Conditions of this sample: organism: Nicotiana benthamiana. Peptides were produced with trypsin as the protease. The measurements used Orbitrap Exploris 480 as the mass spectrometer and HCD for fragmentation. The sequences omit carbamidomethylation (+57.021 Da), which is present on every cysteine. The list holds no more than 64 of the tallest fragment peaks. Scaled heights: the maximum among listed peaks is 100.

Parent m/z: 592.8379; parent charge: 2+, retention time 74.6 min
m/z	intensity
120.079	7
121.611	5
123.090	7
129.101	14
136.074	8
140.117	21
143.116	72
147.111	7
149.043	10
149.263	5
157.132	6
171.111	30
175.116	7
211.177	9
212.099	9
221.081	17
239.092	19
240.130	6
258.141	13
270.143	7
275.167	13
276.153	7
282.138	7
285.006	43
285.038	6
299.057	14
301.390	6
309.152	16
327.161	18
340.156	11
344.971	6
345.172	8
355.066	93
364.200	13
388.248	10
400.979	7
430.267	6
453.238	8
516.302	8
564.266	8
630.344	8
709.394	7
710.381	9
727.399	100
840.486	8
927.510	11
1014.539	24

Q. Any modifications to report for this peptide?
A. None.

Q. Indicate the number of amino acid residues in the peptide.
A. The peptide has 12 residues.

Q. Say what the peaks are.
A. 147.111 y1 | 275.167 y3 | 388.248 y4 | 516.302 y5 | 630.344 y6 | 727.399 y7 | 364.200 y7(2+) | 840.486 y8 | 927.510 y9 | 1014.539 y10 | 171.111 b2 | 258.141 b3 | 345.172 b4 | 129.101 y1-H2O | 710.381 y7-NH3 | 240.130 b3-H2O | 327.161 b4-H2O | 143.116 a2 | 212.099 PN internal | 340.156 PNQ internal | 453.238 LPNQ internal

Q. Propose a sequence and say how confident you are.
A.
* GISSLPNQLGAK | confident

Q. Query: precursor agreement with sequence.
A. The calculated m/z equals 592.8353; accordingly, the error equals +4.4 ppm.